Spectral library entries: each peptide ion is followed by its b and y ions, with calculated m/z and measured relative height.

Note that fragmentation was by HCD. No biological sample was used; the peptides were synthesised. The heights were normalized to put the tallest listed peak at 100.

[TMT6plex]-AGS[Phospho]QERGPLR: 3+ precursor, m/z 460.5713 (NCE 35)
    [175.119:7] "y1"
    [299.693:3] "y5^2"
    [358.229:2] "b2"
    [385.256:1] "y3"
    [428.243:100] "y7^2"
    [442.277:6] "y4"

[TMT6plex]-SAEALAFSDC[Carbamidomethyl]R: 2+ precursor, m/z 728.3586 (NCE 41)
    [175.119:20] "y1"
    [317.202:18] "b1"
    [335.150:100] "y2"
    [388.239:12] "b2"
    [450.177:2] "y3"
    [517.282:40] "b3"
    [537.209:3] "y4"
    [588.319:48] "b4"
    [684.277:2] "y5"
    [701.403:28] "b5"
    [755.314:4] "y6"
    [772.440:17] "b6"
    [868.398:2] "y7"
    [919.509:2] "b7"
    [939.435:5] "y8"
    [1068.478:2] "y9"
    [1121.568:1] "b9"
    [1139.515:2] "y10"

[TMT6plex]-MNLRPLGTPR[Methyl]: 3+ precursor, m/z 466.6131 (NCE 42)
    [189.135:44] "y1"
    [286.187:17] "y2"
    [327.700:6] "y6^2"
    [361.211:36] "b1"
    [372.723:20] "b4^2"
    [387.235:2] "y3"
    [405.751:2] "y7^2"
    [421.249:3] "b5^2"
    [444.257:35] "y4"
    [462.293:4] "y8^2"
    [475.254:100] "b2"
    [477.791:2] "b6^2"
    [506.302:12] "b7^2"
    [519.314:8] "y9^2"
    [556.826:7] "b8^2"
    [557.341:25] "y5"
    [588.338:29] "b3"
    [654.393:69] "y6"

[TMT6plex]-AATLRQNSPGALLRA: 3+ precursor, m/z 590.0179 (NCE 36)
    [349.221:29] "y7^2"
    [371.742:43] "b5^2"
    [372.244:29] "b2"
    [473.292:43] "b3"
    [536.309:43] "b8^2"
    [586.376:43] "b4"
    [600.383:29] "y6"
    [613.346:57] "b10^2"
    [697.436:100] "y7"
    [734.423:29] "y14^2"
    [784.468:29] "y8"
    [898.510:14] "y9"
    [1026.569:14] "y10"

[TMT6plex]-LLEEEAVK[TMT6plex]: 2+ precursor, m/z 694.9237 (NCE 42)
    [343.254:100] "b1"
    [376.276:81] "y1"
    [456.338:42] "b2"
    [475.344:33] "y2"
    [546.381:34] "y3"
    [585.381:43] "b3"
    [675.424:19] "y4"
    [714.424:33] "b4"
    [804.466:15] "y5"
    [843.466:50] "b5"
    [914.503:36] "b6"
    [933.509:12] "y6"
    [1013.572:11] "b7"
    [1046.593:16] "y7"

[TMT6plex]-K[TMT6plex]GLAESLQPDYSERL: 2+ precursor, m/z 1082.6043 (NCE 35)
    [288.203:19] "y2"
    [504.278:8] "y4"
    [579.368:9] "b7^2"
    [587.428:30] "b1"
    [643.398:38] "b8^2"
    [644.450:9] "b2"
    [667.341:100] "y5"
    [749.438:16] "b10^2"
    [757.534:16] "b3"
    [828.571:10] "b4"
    [879.421:23] "y7"
    [957.613:14] "b5"
    [1017.057:10] "b14^2"
    [1044.645:10] "b6"
    [1157.729:14] "b7"
    [1207.595:11] "y10"
    [1285.788:38] "b8"
    [1407.675:10] "y12"
    [1497.868:34] "b10"
    [1577.781:13] "y14"

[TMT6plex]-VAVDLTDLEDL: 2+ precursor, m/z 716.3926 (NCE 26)
    [132.102:8] "y1"
    [247.129:21] "y2"
    [329.239:2] "b1"
    [376.171:7] "y3"
    [400.276:3] "b2"
    [489.255:3] "y4"
    [499.344:11] "b3"
    [614.371:18] "b4"
    [727.455:26] "b5"
    [828.503:28] "b6"
    [943.530:100] "b7"
    [1056.614:28] "b8"
    [1185.656:24] "b9"
    [1300.683:11] "b10"

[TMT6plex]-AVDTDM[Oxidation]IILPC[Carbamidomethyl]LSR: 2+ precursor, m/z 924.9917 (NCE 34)
    [175.119:25] "y1"
    [262.151:6] "y2"
    [301.207:56] "b1"
    [375.235:5] "y3"
    [400.276:41] "b2"
    [515.303:100] "b3"
    [535.266:3] "y4"
    [632.318:56] "y5"
    [731.377:70] "b5"
    [745.403:24] "y6"
    [858.487:20] "y7"
    [878.413:11] "b6"
    [971.571:9] "y8"
    [991.497:12] "b7"
    [1104.581:11] "b8"
    [1118.606:10] "y9"
    [1217.665:12] "b9"
    [1334.681:7] "y11"
    [1449.708:2] "y12"

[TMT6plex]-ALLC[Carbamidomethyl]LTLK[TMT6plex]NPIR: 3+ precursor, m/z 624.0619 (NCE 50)
    [175.119:97] "y1"
    [288.203:5] "y2"
    [301.207:95] "b1"
    [385.256:27] "y3"
    [414.291:100] "b2"
    [485.324:2] "y6^2"
    [499.299:8] "y4"
    [527.375:69] "b3"
    [535.848:1] "y7^2"
    [686.444:13] "b8^2"
    [687.406:44] "b4"
    [743.465:2] "b9^2"
    [800.490:15] "b5"
    [856.557:4] "y5"
    [901.538:12] "b6"
    [969.641:3] "y6"
    [1014.622:3] "b7"
    [1070.688:6] "y7"
    [1183.772:4] "y8"
    [1343.803:5] "y9"
    [1456.887:2] "y10"

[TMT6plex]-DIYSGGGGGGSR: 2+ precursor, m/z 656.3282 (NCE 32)
    [175.119:25] "y1"
    [262.151:2] "y2"
    [319.172:2] "y3"
    [345.197:97] "b1"
    [376.194:3] "y4"
    [433.215:5] "y5"
    [458.281:50] "b2"
    [490.237:4] "y6"
    [547.258:9] "y7"
    [604.280:28] "y8"
    [621.345:47] "b3"
    [691.312:58] "y9"
    [708.377:23] "b4"
    [765.398:16] "b5"
    [822.419:21] "b6"
    [854.375:91] "y10"
    [879.441:19] "b7"
    [936.462:23] "b8"
    [967.459:100] "y11"
    [993.484:24] "b9"
    [1050.505:24] "b10"
    [1137.537:27] "b11"

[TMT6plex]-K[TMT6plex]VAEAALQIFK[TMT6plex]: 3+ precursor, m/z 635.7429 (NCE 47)
    [294.218:14] "b1^2"
    [343.752:15] "b2^2"
    [376.276:39] "y1"
    [379.270:25] "b3^2"
    [443.792:100] "b4^2"
    [479.310:74] "b5^2"
    [514.829:43] "b6^2"
    [523.344:50] "y2"
    [571.371:6] "b7^2"
    [587.428:15] "b1"
    [635.400:3] "b8^2"
    [636.428:17] "y3"
    [686.497:6] "b2"
    [757.534:5] "b3"
    [764.487:6] "y4"
    [765.476:2] "b10^2"
    [877.571:2] "y5"
    [886.576:13] "b4"
    [948.608:1] "y6"
    [957.613:12] "b5"
    [1028.651:10] "b6"
    [1141.734:2] "b7"